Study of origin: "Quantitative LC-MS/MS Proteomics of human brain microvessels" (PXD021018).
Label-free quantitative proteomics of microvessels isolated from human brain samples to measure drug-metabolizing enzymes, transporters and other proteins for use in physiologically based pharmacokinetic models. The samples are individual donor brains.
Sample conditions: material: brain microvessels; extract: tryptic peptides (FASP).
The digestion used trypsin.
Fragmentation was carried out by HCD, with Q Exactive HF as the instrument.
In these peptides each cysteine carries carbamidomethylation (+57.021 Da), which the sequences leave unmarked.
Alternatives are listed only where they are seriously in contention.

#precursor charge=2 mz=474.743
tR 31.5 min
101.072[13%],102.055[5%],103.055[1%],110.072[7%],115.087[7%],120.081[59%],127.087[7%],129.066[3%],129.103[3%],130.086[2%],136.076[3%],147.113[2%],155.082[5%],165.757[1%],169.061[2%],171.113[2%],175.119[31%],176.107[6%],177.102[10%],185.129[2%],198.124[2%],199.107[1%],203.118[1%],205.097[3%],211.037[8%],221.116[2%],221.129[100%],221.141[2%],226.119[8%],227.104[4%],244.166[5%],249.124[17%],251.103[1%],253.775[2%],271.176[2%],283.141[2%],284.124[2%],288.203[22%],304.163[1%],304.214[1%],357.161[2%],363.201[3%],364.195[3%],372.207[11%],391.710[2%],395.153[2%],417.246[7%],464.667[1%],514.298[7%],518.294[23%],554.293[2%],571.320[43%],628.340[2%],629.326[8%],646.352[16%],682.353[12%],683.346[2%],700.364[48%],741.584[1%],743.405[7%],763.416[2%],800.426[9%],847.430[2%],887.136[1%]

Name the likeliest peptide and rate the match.
TFEGPEIR
ID confidence: secure

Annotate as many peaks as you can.
y1 175.119 | y2 288.203 | y3 417.246 | y4 514.298 | y5 571.320 | y6 700.364 | y7 847.430 | b2 249.124 | y2-NH3 271.176 | y5-NH3 554.293 | y6-H2O 682.353 | a2 221.129 | int GP-CO 127.087 | int GP 155.082 | int PE-CO 199.107 | int PE 227.104 | int EGP 284.124 | immonium E 102.055 | immonium F 120.081

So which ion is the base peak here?
The ion a2 gives the peak at m/z 221.129; it corresponds to the first 2 residues (TF), charge 1+, minus CO.

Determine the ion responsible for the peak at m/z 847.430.
m/z 847.430, ion y7, the last 7 residues (FEGPEIR), charge 1+.

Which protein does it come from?
Collagen alpha-1(XIV) chain (COL14A1, Q05707), residues 1343 to 1350.

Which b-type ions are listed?
b2.